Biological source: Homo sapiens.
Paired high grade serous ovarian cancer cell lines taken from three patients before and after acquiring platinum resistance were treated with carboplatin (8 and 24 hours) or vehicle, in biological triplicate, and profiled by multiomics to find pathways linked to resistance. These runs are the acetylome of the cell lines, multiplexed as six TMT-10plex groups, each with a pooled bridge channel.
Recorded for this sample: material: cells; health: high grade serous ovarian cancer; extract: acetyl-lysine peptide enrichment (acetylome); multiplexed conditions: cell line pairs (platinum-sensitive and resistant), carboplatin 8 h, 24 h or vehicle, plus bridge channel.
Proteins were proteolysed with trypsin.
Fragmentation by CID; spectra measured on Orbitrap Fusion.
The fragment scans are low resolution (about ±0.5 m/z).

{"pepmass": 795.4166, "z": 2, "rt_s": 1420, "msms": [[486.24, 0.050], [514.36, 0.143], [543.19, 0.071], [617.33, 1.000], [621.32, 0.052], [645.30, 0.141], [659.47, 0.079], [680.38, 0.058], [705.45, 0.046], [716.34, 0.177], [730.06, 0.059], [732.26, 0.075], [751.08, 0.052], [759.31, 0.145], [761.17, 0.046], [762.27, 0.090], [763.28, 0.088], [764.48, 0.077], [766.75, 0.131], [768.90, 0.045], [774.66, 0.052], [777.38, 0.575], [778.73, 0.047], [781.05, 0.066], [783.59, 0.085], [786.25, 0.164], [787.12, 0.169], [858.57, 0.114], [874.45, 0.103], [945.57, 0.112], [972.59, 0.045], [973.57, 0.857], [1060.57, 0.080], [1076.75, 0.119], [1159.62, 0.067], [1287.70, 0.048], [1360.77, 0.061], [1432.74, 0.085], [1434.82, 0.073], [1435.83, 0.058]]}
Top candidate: (+229.16)-GGK(+42.01)MAAADSVQQR
Reliability: 99%
Theoretical neutral mass: 1588.8194 Da
Explained intensity: 55%
Bond coverage: 8 of 12
Observed mass: 1588.819 Da
Order not fixed by the main ion series: G1-K3, Q12-R13
Annotation:
486.24,a3
514.36,b3
617.33,y5
645.30,b4
716.34,b5
732.26,y6
858.57,b7
874.45,y8
945.57,y9
973.57,b8
1060.57,b9
1076.75,y10
1159.62,b10
1287.70,b11